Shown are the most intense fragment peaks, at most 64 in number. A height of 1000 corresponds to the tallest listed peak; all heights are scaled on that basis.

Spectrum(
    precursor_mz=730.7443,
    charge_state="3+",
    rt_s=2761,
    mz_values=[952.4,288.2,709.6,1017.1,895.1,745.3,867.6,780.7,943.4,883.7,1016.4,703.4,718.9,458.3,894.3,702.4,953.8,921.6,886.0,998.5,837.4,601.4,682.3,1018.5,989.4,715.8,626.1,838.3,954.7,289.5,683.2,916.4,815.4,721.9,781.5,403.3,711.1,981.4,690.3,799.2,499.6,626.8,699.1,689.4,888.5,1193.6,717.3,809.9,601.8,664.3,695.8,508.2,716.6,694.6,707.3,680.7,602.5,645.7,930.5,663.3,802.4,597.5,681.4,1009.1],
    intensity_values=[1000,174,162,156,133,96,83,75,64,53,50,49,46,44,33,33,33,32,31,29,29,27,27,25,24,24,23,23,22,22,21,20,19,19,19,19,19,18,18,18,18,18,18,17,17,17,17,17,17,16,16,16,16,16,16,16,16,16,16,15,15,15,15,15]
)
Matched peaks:
mz,ion
288.2,y2
458.3,b2
601.4,b7²⁺
702.4,y6
745.3,b10²⁺
780.7,b11²⁺
952.4,b14²⁺
989.4,y9
Candidate sequences:
1) [TMT6plex]-LDK[TMT6plex]VTGETGEAIDDLR (0.99)
PTMs: a TMT 6/10/11-plex tag on the N-terminus and a TMT 6/10/11-plex tag on K3 | Elemental formula: C88[13C]8H162N22[15N]2O33 | Calculated monoisotopic mass: 2189.1945 Da | Error: +7.5 ppm | Explained intensity: 46% | Backbone bonds with an ion: 5 of 15 | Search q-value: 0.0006 | Protein: UPF0149 protein YgfB (ygfB, P0A8C6) | Location: 123-138 | Order not fixed by the main ion series: L1-D2, K3-E7, T8-E10, I12-D14, L15-R16

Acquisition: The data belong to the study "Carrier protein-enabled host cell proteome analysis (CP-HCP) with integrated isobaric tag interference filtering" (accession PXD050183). Material from Escherichia coli was analysed. The sample: strain: DH5-alpha; material: cell lysate digest; medium: LB broth. Proteolysis: trypsin. The fragmentation method was CID, and the measurements were made on Orbitrap Fusion. Fragments were measured at unit resolution, so match them within 0.5 m/z.